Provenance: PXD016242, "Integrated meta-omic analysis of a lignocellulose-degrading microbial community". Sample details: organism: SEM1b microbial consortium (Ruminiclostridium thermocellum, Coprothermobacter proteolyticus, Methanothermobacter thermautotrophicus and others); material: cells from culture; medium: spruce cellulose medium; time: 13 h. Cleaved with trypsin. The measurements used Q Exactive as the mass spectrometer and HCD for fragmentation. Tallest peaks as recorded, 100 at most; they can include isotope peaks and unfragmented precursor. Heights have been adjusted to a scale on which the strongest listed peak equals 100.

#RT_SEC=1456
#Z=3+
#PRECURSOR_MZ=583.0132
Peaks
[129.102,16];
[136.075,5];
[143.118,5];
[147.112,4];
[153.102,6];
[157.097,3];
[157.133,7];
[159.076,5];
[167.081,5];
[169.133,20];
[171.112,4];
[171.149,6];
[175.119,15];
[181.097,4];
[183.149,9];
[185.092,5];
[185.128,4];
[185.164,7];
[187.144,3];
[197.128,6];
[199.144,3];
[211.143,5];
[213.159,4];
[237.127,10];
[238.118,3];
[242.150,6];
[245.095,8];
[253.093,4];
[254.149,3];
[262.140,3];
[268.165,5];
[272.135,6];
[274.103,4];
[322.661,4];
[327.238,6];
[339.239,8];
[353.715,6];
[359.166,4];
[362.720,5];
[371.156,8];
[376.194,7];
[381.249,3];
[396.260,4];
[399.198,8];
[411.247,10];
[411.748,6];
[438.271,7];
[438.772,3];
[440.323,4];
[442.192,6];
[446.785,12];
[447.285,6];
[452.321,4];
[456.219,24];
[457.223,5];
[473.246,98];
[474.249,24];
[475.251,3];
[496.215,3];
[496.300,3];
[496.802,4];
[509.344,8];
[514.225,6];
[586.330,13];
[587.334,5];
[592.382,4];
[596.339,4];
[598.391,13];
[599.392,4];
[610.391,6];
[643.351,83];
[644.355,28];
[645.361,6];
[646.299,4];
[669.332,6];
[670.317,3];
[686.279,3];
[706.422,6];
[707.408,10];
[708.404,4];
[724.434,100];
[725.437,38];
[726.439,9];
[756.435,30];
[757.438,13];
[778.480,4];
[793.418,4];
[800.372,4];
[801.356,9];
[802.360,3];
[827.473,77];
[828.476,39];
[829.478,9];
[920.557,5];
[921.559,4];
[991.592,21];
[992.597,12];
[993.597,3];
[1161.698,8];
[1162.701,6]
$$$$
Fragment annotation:
mz,ion
724.434,b7
473.246,y4
643.351,y6
827.473,y8
828.476,y8 M+1
725.437,b7 M+1
756.435,y7
644.355,y6 M+1
474.249,y4 M+1
456.219,y4-17
991.592,b10
169.133,int. PV-28
175.119,y1
586.330,y5
757.438,y7 M+1
992.597,b10 M+1
707.408,b7-17
411.247,b8^2+
237.127,y4^2+
726.439,b7 M+2
183.149,int. PI-28
829.478,y8 M+2
509.344,b5
1161.698,b12
339.239,b3
438.271,int. PVAIG
376.194,y3
157.133,int. AI-28
272.135,y2-17
411.748,b8^2+ M+1
645.361,y6 M+2
610.391,b6
242.150,int. AIG
1162.701,b12 M+1
706.422,b7-18
197.128,int. PV
353.715,b7-18^2+
362.720,b7^2+
268.165,int. PVA
167.081,int. PS-18
185.092,int. PS
920.557,b9
211.143,int. PI
587.334,y5 M+1
143.118,int. LG-28
457.223,y4-17 M+1
159.076,int. GT
185.128,int. AI
359.166,y3-17
452.321,b4
171.112,int. LG
496.802,b10^2+ M+1
921.559,b9 M+1
592.382,b6-18
596.339,int. PILGTN
157.097,int. PS-28
993.597,b10 M+2
381.249,int. PILG
475.251,y4 M+2
496.300,b10^2+
Putative peptide: KPILGTNPVAIGIPSNR
Match confidence: 99%
Modified residues: none | Chemical formula: C78H135N23O22 | Error: +1.5 ppm | Matched intensity: 80% | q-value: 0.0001 | Source protein: L-sulfolactate dehydrogenase (comC, O27273) | Protein's organism: Methanothermobacter thermautotrophicus | Measured neutral mass: 1746.018 Da